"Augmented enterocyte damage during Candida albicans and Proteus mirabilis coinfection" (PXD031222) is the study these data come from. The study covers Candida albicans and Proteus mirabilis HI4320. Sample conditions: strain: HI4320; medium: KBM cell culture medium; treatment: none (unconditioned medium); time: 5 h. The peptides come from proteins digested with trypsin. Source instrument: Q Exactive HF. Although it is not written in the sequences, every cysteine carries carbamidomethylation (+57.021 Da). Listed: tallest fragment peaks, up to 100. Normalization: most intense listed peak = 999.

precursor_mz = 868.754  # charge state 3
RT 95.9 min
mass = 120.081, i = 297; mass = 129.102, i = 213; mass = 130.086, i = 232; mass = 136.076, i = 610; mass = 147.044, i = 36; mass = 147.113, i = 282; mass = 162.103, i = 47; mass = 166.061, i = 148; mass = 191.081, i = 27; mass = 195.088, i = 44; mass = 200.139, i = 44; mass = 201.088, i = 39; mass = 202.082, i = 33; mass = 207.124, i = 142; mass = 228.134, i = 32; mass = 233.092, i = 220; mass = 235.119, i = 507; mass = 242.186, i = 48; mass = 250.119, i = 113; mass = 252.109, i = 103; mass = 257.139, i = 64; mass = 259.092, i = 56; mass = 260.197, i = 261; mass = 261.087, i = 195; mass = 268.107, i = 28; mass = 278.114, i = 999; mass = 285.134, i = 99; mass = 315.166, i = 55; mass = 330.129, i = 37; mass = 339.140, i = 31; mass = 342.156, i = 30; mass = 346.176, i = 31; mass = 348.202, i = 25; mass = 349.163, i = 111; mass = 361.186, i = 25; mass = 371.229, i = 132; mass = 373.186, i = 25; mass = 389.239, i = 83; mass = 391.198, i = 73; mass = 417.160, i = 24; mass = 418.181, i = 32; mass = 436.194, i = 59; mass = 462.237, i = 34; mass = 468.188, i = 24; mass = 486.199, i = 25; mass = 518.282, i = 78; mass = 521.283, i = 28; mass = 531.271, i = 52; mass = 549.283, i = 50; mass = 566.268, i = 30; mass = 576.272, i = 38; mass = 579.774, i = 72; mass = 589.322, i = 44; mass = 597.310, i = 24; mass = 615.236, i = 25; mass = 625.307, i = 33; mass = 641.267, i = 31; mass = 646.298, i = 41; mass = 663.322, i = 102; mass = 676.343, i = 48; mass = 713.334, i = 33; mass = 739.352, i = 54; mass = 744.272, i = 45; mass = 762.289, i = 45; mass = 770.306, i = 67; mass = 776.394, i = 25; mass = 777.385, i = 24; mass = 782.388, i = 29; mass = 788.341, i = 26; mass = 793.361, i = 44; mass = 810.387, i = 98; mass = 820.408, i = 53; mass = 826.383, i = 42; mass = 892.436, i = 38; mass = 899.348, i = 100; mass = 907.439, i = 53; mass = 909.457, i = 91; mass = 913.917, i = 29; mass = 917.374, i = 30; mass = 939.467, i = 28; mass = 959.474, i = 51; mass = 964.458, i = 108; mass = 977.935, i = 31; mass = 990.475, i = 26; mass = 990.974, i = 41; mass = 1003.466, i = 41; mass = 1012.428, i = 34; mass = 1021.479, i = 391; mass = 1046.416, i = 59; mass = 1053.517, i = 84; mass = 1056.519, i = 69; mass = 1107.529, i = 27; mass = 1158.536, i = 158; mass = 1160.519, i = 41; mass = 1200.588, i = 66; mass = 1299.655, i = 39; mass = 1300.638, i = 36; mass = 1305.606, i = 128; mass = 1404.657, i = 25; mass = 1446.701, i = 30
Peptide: YNLPHNSLNFVFHGGSGSSAEEIK (99%)
Elemental formula: C116H170N32O37
Calculated monoisotopic mass: 2603.2405 Da
Bond coverage: 20 of 23
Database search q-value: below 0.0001
Taxon: Proteus mirabilis
Precursor neutral mass: 2603.240 Da
Annotation: 147.113 is y1, 260.197 is y2, 389.239 is y3, 518.282 is y4, 589.322 is y5, 676.343 is y6, 820.408 is y8, 907.439 is y9, 964.458 is y10, 1021.479 is y11, 1158.536 is y12, 579.774 is y12++, 1305.606 is y13, 990.475 is y19++, 1107.529 is y21++, 278.114 is b2, 391.198 is b3, 625.307 is b5, 739.352 is b6, 826.383 is b7, 939.467 is b8, 1053.517 is b9, 1200.588 is b10, 1299.655 is b11, 1446.701 is b12, 129.102 is y1-H2O, 130.086 is y1-NH3, 242.186 is y2-H2O, 371.229 is y3-H2O, 1003.466 is y11-H2O, 261.087 is b2-NH3, 373.186 is b3-H2O, 250.119 is a2, 597.310 is a5, 195.088 is HG internal, 200.139 is NL-CO internal, 201.088 is AE internal, 202.082 is NS internal, 207.124 is PH-CO internal, 228.134 is NL internal, 235.119 is PH internal, 252.109 is HN internal, 257.139 is FH-CO internal, 259.092 is EE internal, 285.134 is FH internal, 315.166 is NSL internal, 330.129 is AEE internal, 339.140 is HNS internal, 342.156 is FHG internal, 348.202 is LPH internal, 349.163 is PHN internal, 361.186 is NFV internal, 417.160 is SAEE internal, 436.194 is PHNS internal, 462.237 is SLNF internal, 531.271 is FVFH internal, 663.322 is PHNSLN internal, 120.081 is imm(F), 136.076 is imm(Y), 990.974 is y19++ M+1